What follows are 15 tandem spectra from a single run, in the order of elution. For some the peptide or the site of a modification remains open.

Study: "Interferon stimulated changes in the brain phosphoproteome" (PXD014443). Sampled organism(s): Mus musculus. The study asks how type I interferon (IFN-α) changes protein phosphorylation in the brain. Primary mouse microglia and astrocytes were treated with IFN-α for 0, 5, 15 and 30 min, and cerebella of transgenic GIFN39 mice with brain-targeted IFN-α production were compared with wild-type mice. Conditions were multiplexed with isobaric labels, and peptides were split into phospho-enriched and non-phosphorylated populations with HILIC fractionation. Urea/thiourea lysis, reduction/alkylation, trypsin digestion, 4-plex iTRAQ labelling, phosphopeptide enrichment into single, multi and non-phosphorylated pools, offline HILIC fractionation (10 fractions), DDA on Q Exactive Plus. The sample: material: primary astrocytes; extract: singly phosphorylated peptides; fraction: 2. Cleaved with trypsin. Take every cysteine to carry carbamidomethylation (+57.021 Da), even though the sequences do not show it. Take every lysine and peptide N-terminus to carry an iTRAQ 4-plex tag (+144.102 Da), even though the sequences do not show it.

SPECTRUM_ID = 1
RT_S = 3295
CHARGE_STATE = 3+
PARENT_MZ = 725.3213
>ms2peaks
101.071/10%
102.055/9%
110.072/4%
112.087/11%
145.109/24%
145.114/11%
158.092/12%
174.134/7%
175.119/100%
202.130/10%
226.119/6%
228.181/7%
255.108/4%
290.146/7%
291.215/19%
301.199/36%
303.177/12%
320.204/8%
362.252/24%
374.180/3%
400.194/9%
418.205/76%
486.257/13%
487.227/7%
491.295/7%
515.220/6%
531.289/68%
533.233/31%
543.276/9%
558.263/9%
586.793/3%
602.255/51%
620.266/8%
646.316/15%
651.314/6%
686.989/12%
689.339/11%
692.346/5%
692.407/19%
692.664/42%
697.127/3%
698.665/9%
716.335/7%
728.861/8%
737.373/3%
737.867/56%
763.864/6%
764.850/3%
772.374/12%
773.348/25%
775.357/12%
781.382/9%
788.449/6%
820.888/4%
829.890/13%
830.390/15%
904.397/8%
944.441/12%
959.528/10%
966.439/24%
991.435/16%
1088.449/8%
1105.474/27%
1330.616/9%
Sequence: GTDDSPKNS[+79.9663]Q[+0.9840]EDLQDR, 90%
Mods: phosphorylation on S9 and deamidation on Q10
Ions assigned:
ion	m/z
Imm-Q	101.071
Imm-E	102.055
Imm-R-NH3	112.087
intact tag	145.109
y1-NH3	158.092
a1	174.134
y1	175.119
b1	202.130
y2	290.146
b2	303.177
b3-H2O	400.194
b3	418.205
b7-H2O++	486.257
b4-H2O	515.220
y4	531.289
b4	533.233
b8-H2O++	543.276
b9-H3PO4++	586.793
b5-H2O	602.255
b5	620.266
y5	646.316
b10-H3PO4++	651.314
p-H3PO4+++	692.664
y11-H3PO4++	728.861
y12-H3PO4++	772.374
b12-H3PO4++	773.348
y6	775.357
b13-H3PO4++	829.890
b13-H3PO4++ M+1	830.390
y7	904.397

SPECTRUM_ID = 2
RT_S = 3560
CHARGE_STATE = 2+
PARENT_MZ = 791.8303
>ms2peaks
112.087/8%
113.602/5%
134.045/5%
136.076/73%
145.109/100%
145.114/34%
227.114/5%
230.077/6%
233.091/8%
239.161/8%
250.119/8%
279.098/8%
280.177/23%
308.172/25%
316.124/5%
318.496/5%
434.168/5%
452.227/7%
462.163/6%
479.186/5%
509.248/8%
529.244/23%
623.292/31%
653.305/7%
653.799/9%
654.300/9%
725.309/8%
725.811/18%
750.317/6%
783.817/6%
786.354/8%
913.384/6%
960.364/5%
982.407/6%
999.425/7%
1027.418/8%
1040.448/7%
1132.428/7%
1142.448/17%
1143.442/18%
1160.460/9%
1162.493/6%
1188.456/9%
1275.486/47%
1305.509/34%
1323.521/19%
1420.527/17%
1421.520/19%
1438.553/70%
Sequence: YSGGNYRDNYDN[+0.9840], 95%
Mods: deamidation on N12
Ions assigned:
ion	m/z
Imm-R-NH3	112.087
y1	134.045
Imm-Y	136.076
intact tag	145.109
a1	280.177
b1	308.172
int(SGGN)	316.124
b3	452.227
b4	509.248
b8++	529.244
b5	623.292
b11++	725.309
b6	786.354
y7	960.364
b8-NH3	1040.448
y10	1188.456
y11	1275.486

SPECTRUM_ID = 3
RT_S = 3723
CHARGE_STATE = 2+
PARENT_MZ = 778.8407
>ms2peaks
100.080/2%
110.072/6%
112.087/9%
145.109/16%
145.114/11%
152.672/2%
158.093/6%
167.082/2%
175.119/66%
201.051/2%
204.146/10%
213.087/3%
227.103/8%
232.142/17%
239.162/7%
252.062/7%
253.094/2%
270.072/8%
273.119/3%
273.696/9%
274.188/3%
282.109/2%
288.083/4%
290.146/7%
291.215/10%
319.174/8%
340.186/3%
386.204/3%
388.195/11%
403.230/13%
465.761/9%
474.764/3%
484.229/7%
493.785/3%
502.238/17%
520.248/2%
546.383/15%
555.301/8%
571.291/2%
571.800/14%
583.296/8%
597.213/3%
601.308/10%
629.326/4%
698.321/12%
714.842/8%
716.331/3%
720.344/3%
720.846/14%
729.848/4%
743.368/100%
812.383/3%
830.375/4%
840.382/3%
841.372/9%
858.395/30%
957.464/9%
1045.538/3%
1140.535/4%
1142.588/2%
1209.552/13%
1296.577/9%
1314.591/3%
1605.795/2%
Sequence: SSS[+79.9663]NVN[+0.9840]GGPELDR, 90%
Mods: phosphorylation on S3 and deamidation on N6
Ions assigned:
ion	m/z
Imm-R-NH3	112.087
intact tag	145.109
y1-NH3	158.093
y1	175.119
a1	204.146
int(PE)	227.103
b1	232.142
y2-NH3	273.119
y2	290.146
b2	319.174
int(PEL)	340.186
y3-NH3	386.204
b3-H3PO4	388.195
y3	403.230
b4-H3PO4	502.238
b5-H3PO4	601.308
y5	629.326
b6-H3PO4	716.331
p-H3PO4++	729.848
y7	743.368
b8-H3PO4	830.375
y8-H2O	840.382
y8-NH3	841.372
y8	858.395
y9	957.464
y11-H3PO4	1140.535

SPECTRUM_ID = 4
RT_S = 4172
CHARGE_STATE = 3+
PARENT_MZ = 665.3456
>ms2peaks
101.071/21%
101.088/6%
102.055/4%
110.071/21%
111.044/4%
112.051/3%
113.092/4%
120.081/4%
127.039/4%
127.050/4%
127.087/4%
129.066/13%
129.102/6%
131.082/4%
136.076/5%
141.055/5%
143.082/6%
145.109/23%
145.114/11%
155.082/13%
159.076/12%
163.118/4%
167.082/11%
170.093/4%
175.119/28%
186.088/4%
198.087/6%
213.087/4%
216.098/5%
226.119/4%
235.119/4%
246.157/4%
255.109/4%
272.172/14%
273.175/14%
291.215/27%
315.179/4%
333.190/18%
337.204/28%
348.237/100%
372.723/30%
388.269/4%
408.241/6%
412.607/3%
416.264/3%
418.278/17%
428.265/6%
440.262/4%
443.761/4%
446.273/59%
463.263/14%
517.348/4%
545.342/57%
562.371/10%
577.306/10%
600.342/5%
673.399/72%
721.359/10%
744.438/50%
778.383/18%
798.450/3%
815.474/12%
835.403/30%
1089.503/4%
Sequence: TSIVQAAAGGGTGGGSNN[+0.9840]GK via the M+1 peak, 90%
Mods: deamidation on N18
Ions assigned:
ion	m/z
Imm-Q	101.071
int(AG)	129.066
int(GT-CO)	131.082
int(AA)	143.082
intact tag	145.109
int(GT)	159.076
int(AGG)	186.088
int(GGT-H2O)	198.087
int(GGT)	216.098
b1	246.157
y1	291.215
b2-H2O	315.179
b2	333.190
y2	348.237
a3	418.278
b3-H2O	428.265
b3	446.273
y3	463.263
a4	517.348
b4	545.342
y4	577.306
b5	673.399
y6	721.359
b6	744.438
y7	778.383
b7-NH3	798.450
b7	815.474
y8	835.403
y12-H2O	1089.503

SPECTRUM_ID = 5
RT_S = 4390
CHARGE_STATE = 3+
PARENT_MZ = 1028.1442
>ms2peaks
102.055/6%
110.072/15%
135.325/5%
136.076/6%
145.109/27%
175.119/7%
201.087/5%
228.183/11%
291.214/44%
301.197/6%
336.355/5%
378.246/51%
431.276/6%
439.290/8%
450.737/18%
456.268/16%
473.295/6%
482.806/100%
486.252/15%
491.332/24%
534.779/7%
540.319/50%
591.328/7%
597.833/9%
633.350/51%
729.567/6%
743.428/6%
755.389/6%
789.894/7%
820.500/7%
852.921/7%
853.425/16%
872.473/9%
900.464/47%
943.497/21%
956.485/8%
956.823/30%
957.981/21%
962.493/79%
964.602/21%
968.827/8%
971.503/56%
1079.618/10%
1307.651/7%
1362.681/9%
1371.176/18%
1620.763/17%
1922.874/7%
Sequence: TARPNSEAPLS[+79.9663]GS[+79.9663]EDADDSNKLSK via the M+1 peak, 99%
Mods: phosphorylation on S11 and phosphorylation on S13
Ions assigned:
ion	m/z
Imm-E	102.055
intact tag	145.109
int(EA)	201.087
y1	291.214
y2	378.246
y5++	439.290
b7++	450.737
b3-NH3	456.268
b3	473.295
y6++	482.806
b8++	486.252
y3	491.332
b9++	534.779
y7++	540.319
b10++	591.328
y8++	597.833
y9++	633.350
y11++	755.389
y12-H3PO4++	789.894
a7	872.473
b7	900.464
y6	964.602
b8	971.503
y7	1079.618

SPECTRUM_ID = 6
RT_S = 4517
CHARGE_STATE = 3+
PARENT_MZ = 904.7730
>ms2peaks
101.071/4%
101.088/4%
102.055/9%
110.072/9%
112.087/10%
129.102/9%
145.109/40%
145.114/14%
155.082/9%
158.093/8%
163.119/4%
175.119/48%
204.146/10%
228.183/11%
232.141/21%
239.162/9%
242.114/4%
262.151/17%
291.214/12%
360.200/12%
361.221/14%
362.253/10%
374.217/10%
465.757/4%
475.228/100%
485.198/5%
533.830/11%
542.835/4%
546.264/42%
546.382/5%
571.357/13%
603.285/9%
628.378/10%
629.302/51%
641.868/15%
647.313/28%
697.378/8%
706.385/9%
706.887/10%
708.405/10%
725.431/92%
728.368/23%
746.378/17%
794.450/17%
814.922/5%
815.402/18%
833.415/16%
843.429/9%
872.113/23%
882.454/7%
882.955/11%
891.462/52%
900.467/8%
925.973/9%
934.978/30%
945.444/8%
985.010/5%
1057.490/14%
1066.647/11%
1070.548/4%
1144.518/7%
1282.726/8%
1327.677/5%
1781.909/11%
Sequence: SQDATVSPGSEQSEKS[+79.9663]PGPIVSR via the M+1 peak, 99%
Mods: phosphorylation on S16
Ions assigned:
ion	m/z
Imm-Q	101.071
Imm-E	102.055
Imm-R-NH3	112.087
intact tag	145.109
int(PG)	155.082
y1-NH3	158.093
y1	175.119
a1	204.146
b1	232.141
int(SPG)	242.114
y2	262.151
b2	360.200
y3	361.221
b3	475.228
y9-H3PO4++	533.830
b4	546.264
y5	571.357
y6	628.378
b5-H2O	629.302
y11-H3PO4++	641.868
b5	647.313
y7-NH3	708.405
y7	725.431
b6-H2O	728.368
b6	746.378
y8-H3PO4	794.450
b7-H2O	815.402
b7	833.415
b10-NH3	1057.490
y9-H3PO4	1066.647
y11-H3PO4	1282.726

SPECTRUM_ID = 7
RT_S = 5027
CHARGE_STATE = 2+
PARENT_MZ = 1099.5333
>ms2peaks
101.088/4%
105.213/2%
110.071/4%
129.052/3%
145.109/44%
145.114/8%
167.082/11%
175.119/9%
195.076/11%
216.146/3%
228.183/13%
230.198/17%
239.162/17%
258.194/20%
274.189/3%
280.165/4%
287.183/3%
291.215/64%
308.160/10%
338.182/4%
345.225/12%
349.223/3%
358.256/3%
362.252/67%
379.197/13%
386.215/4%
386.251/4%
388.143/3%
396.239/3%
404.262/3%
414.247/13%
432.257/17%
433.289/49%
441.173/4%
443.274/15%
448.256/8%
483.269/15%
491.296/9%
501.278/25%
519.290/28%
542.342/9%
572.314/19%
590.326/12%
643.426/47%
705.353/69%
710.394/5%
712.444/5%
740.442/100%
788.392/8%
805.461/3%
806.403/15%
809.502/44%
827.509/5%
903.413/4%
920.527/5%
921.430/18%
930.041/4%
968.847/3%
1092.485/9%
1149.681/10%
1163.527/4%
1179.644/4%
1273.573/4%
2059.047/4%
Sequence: LSSSADTN[+0.9840]GNAQPS[+79.9663]PLAAK, 90%
Mods: deamidation on N8 and phosphorylation on S14
Ions assigned:
ion	m/z
intact tag	145.109
a1	230.198
b1	258.194
y1-NH3	274.189
y1	291.215
b2	345.225
y2	362.252
int(TN[+0.9840]GN)	388.143
a3	404.262
b3-H2O	414.247
b3	432.257
y3	433.289
a4	491.296
b4-H2O	501.278
b4	519.290
b5-H2O	572.314
b5	590.326
y5	643.426
b6	705.353
y6-H3PO4	712.444
b7-H2O	788.392
b7	806.403
y7-H3PO4	809.502
b8-H2O	903.413
b8	921.430
b10	1092.485
b11	1163.527
b12-H2O	1273.573

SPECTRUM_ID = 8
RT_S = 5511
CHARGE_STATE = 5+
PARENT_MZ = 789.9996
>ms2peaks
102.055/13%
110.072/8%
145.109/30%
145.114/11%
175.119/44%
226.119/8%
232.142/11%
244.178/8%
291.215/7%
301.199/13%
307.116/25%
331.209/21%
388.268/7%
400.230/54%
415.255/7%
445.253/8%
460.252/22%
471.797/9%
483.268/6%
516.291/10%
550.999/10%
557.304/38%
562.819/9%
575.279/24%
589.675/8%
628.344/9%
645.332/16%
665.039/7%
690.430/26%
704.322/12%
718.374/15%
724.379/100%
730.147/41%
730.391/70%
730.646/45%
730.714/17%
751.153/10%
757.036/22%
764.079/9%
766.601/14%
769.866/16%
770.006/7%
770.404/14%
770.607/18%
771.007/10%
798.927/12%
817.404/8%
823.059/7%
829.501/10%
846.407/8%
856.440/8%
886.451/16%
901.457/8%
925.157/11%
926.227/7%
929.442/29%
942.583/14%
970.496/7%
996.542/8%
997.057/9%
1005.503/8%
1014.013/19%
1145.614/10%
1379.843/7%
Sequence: VSNAESNT[+79.9663]PKEEPSNPEDRDPQVLLKPEGVR via the M+2 peak, 85% / VSNAESNT[+79.9663]PKEEPSN[+0.9840]PEDRDPQVLLKPEGVR via the M+1 peak, 5% / VSNAES[+79.9663]NTPKEEPSNPEDRDPQVLLKPEGVR via the M+2 peak, 5%
Mods: phosphorylation on T8
Ions assigned, assuming the first:
ion	m/z
Imm-E	102.055
intact tag	145.109
y1	175.119
b1	244.178
b2	331.209
y6++	415.255
b3	445.253
y4	460.252
y7++	471.797
b4	516.291
y13+++	550.999
y5	557.304
int(PKEE)	628.344
b5	645.332
y11++	690.430
y19+++	764.079
p-H3PO4^5	770.006
y6	829.501
b7	846.407
b8-H3PO4	929.442
y7	942.583
y16++	996.542
y19++	1145.614
y11	1379.843

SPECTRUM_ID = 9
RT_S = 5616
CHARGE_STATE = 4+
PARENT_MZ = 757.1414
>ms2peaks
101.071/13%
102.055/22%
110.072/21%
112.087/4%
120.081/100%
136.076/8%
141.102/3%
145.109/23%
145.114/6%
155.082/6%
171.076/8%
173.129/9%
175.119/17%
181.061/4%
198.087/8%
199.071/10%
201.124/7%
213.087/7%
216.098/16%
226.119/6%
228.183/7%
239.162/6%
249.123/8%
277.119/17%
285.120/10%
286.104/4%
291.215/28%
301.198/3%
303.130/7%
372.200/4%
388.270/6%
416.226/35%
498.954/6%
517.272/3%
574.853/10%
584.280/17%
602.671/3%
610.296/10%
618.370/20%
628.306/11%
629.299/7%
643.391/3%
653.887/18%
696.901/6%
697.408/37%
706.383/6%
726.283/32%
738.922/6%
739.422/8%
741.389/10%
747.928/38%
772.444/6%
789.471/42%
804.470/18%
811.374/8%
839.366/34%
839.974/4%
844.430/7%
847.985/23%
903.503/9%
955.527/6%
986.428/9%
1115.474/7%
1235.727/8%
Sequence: TTS[+79.9663]PDLFESQSLTSASSKPSSARK via the M+1 peak, 75% / TT[+79.9663]SPDLFESQSLTSASSKPSSARK via the M+1 peak, 15% / T[+79.9663]TSPDLFESQSLTSASSKPSSARK via the M+1 peak, 5%
The site of the modification is ambiguous.
Ions assigned, assuming the first:
ion	m/z
Imm-Q	101.071
Imm-E	102.055
Imm-R-NH3	112.087
Imm-F	120.081
intact tag	145.109
int(SL-CO)	173.129
int(SQ-H2O)	198.087
int(SL)	201.124
int(PD)	213.087
int(SQ)	216.098
int(FE-CO)	249.123
int(FE)	277.119
int(SQS-H2O)	285.120
y1	291.215
int(SQS)	303.130
b3-H3PO4	416.226
y12+++	498.954
y8++	574.853
y9++	618.370
b5-H3PO4	628.306
y10++	653.887
y11++	697.408
b5	726.283
y12-H2O++	738.922
y12-H2O++ M+1	739.422
b6-H3PO4	741.389
y12++	747.928
y6-NH3	772.444
y6	789.471
y13++	804.470
a6	811.374
b6	839.366
y14++	847.985
y15-NH3++	903.503
y16++	955.527
b7	986.428
b8	1115.474
y9	1235.727

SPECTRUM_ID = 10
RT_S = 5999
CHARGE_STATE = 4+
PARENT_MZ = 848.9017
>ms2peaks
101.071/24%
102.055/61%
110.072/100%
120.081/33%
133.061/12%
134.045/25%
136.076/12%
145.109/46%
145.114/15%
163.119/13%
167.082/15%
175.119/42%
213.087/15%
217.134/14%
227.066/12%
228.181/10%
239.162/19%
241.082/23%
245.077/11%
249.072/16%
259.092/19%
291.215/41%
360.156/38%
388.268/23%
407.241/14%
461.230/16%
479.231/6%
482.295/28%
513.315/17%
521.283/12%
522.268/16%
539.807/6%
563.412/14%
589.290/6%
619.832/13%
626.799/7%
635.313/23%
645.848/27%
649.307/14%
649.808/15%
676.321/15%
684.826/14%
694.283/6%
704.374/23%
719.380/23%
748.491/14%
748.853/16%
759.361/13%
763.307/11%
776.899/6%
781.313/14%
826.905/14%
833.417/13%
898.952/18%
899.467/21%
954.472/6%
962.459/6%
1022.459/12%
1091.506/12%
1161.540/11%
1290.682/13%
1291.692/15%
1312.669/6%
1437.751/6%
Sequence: MGQAGST[+79.9663]ISNSHAQPFDFPDDSQNAKK via the M+2 peak, 35% / MGQAGSTISNS[+79.9663]HAQPFDFPDDSQNAKK via the M+2 peak, 30% / MGQAGSTIS[+79.9663]NSHAQPFDFPDDSQNAKK via the M+2 peak, 30%
The site of the modification is ambiguous.
Ions assigned, assuming the first:
ion	m/z
Imm-Q	101.071
Imm-H	110.072
Imm-F	120.081
intact tag	145.109
y1	291.215
int(PFD)	360.156
b3	461.230
y6++	482.295
y7++	539.807
y2	563.412
b5	589.290
y9++	645.848
b12-H3PO4++	649.307
b12-H3PO4++ M+1	649.808
b6	676.321
b13-H3PO4++	684.826
y10++	719.380
y4	748.491
b14-H3PO4++	748.853
b7-H3PO4	759.361
y11++	776.899
y13++	898.952
y14-NH3++	954.472
y9	1290.682
y9 M+1	1291.692
y10	1437.751

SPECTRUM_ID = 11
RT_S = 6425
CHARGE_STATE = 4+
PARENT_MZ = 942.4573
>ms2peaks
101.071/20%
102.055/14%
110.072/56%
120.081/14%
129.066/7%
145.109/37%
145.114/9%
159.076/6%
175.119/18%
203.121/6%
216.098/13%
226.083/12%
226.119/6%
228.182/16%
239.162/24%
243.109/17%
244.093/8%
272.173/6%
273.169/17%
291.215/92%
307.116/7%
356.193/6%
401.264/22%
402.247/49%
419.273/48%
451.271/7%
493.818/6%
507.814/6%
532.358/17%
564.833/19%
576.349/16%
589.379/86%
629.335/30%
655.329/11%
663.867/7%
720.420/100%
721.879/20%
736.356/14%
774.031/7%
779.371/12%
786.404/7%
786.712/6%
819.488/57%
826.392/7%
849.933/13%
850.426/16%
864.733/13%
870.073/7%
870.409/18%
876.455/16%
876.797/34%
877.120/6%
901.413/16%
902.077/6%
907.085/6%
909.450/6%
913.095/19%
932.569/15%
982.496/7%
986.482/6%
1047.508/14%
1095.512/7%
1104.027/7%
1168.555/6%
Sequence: QLQDKLNES[+79.9663]DEQHQENEGTNQLVMGIQK via the M+1 peak, 75% / QLQDKLNES[+79.9663]DEQHQENEGTN[+0.9840]QLVMGIQK, 15%
Either deamidation, or the instrument picked a heavier isotope.
Ions assigned, assuming the first:
ion	m/z
Imm-Q	101.071
Imm-E	102.055
Imm-H	110.072
intact tag	145.109
int(GT)	159.076
int(TN)	216.098
int(NQ)	243.109
int(QD)	244.093
b1	273.169
y1	291.215
int(NQL)	356.193
y2-H2O	401.264
y2-NH3	402.247
y2	419.273
b5++	451.271
b6++	507.814
y3	532.358
b7++	564.833
y4	589.379
b4	629.335
b9-H3PO4++	663.867
y5	720.420
y6	819.488
b12-H3PO4++	849.933
y7	932.569
b14-H3PO4++	982.496
b16-H3PO4++	1104.027
b17-H3PO4++	1168.555

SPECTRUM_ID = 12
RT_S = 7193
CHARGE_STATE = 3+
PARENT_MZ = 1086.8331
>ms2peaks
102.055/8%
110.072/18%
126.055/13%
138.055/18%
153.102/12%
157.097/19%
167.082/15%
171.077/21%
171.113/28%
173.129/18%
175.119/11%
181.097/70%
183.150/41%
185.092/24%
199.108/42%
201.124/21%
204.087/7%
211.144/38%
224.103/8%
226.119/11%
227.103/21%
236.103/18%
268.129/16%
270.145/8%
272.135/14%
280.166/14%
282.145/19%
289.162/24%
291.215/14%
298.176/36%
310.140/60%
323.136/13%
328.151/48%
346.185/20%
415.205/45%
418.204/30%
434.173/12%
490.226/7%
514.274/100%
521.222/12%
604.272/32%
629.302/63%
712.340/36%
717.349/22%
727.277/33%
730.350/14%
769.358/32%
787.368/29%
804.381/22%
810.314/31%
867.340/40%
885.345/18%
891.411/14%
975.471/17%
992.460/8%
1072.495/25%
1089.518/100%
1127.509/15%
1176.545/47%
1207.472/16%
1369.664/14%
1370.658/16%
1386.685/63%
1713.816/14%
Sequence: SNS[+79.9663]VDTGPSSSLSTPTEPLSPTSSLGEERN via the M+1 peak, 95%
Mods: phosphorylation on S3
Ions assigned:
ion	m/z
Imm-E	102.055
int(PS-CO)	157.097
int(PS-H2O)	167.082
int(LG)	171.113
int(SL-CO)	173.129
int(TP-H2O)	181.097
int(PL-CO)	183.150
int(PS)	185.092
int(TP)	199.108
int(SL)	201.124
int(PL)	211.144
int(EP)	227.103
y2-NH3	272.135
int(PLS-H2O)	280.166
y2	289.162
int(PLS)	298.176
int(PTE-H2O)	310.140
int(PTE)	328.151
b2	346.185
b3-H3PO4	415.205
y3	418.204
b4-H3PO4	514.274
y5	604.272
b5-H3PO4	629.302
y6	717.349
b5	727.277
b6-H3PO4	730.350
b7-H3PO4	787.368
y7	804.381
b6-H2O	810.314
b7-H2O	867.340
b7	885.345
y8	891.411
y9	992.460
y10-NH3	1072.495
y10	1089.518
y11	1176.545
y13-NH3	1369.664
y13-NH3 M+1	1370.658
y13	1386.685
y16	1713.816

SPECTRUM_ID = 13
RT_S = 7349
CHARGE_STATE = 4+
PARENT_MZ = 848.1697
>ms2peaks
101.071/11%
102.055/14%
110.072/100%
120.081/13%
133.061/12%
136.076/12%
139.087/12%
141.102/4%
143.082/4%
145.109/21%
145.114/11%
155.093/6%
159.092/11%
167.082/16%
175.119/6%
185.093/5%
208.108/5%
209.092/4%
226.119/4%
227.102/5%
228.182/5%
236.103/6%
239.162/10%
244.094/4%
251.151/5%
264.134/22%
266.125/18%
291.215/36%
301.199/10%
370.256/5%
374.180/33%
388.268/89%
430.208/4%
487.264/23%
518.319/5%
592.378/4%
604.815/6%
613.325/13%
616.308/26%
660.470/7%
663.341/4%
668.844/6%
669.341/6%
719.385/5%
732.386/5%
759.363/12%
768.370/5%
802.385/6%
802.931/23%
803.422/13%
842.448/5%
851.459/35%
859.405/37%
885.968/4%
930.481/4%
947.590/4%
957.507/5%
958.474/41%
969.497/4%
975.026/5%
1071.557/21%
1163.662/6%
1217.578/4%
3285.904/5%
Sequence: NDIEWGVLHQPSS[+79.9663]PPAGSEESTWKPK via the M+1 peak, 95%
Mods: phosphorylation on S13
Ions assigned:
ion	m/z
Imm-Q	101.071
Imm-E	102.055
Imm-H	110.072
intact tag	145.109
Imm-W	159.092
int(PS-H2O)	167.082
int(PS)	185.093
int(QP)	226.119
int(LH)	251.151
int(HQ)	266.125
y1	291.215
y2-H2O	370.256
b2	374.180
y2	388.268
b3	487.264
b9++	604.815
b4	616.308
y3	660.470
b10++	668.844
b10++ M+1	669.341
b5	802.385
y12++	802.931
y13-H2O++	842.448
y13++	851.459
b6	859.405
y14-H3PO4++	885.968
a7	930.481
y5	947.590
b7	958.474
b8	1071.557
y7	1163.662

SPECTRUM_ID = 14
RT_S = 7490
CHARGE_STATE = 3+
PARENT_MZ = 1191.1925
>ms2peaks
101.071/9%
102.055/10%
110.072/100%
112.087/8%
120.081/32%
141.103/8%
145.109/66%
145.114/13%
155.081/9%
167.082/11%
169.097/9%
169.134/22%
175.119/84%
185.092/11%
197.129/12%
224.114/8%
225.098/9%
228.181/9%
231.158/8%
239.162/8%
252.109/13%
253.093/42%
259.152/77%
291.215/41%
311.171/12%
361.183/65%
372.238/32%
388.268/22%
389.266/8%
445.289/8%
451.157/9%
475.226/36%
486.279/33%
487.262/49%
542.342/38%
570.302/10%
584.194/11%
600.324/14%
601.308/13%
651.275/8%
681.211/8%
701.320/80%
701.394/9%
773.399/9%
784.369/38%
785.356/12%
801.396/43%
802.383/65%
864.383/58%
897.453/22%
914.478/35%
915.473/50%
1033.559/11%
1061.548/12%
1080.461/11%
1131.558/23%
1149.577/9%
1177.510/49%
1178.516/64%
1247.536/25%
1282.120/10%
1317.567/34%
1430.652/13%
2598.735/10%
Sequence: NLNNSNLFSPVNHDSEDLAS[+79.9663]PSEYPENGER via the M+2 peak, 98%
Mods: phosphorylation on S20
Ions assigned:
ion	m/z
Imm-E	102.055
Imm-H	110.072
Imm-R-NH3	112.087
Imm-F	120.081
intact tag	145.109
int(SP-H2O)	167.082
int(PV-CO)	169.134
y1	175.119
int(SP)	185.092
int(PV)	197.129
int(NH-CO)	224.114
int(HD-CO)	225.098
a1	231.158
int(NH)	252.109
int(HD)	253.093
b1	259.152
int(PVN)	311.171
y3	361.183
b2	372.238
y4	475.226
b3	486.279
b4	600.324
y6	701.320
a6	773.399
b6-NH3	784.369
b6	801.396
y7	864.383
b7-NH3	897.453
b7	914.478
b7 M+1	915.473
a8	1033.559
b8	1061.548
y9	1080.461
b9-NH3	1131.558
y10	1177.510
y10 M+1	1178.516
y12-H3PO4	1317.567
y13-H3PO4	1430.652

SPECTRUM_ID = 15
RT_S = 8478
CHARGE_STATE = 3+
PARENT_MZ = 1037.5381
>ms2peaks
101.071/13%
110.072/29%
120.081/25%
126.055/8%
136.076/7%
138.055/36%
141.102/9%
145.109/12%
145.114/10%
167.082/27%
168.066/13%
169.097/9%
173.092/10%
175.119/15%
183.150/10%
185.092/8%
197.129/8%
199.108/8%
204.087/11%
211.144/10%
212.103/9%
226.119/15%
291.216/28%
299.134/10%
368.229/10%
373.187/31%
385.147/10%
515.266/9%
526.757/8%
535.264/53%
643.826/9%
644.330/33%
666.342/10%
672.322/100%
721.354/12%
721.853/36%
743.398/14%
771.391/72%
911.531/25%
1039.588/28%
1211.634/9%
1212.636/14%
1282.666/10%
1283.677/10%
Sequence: FGGEHVPNSPFQVTALAGDQPTVQTPLR via the M+3 peak, 65% / FGGEHVPN[+0.9840]SPFQVTALAGDQPTVQTPLR via the M+2 peak, 20% / FGGEHVPNSPFQ[+0.9840]VTALAGDQPTVQTPLR via the M+2 peak, 5%
Either deamidation, or the instrument picked a heavier isotope.
Ions assigned, assuming the first:
ion	m/z
Imm-Q	101.071
Imm-H	110.072
Imm-F	120.081
intact tag	145.109
int(SP-H2O)	167.082
int(TA)	173.092
y1	175.119
int(PL-CO)	183.150
int(SP)	185.092
int(VP)	197.129
int(PT)	199.108
int(PL)	211.144
int(PN)	212.103
int(QP)	226.119
int(PNS)	299.134
y3-NH3	368.229
int(PFQ)	373.187
b4	535.264
a5	644.330
b5	672.322
b12++	721.354
b12++ M+1	721.853
a6	743.398
b6	771.391
y8	911.531
y9	1039.588
y11	1211.634
y11 M+1	1212.636
y12	1282.666
y12 M+1	1283.677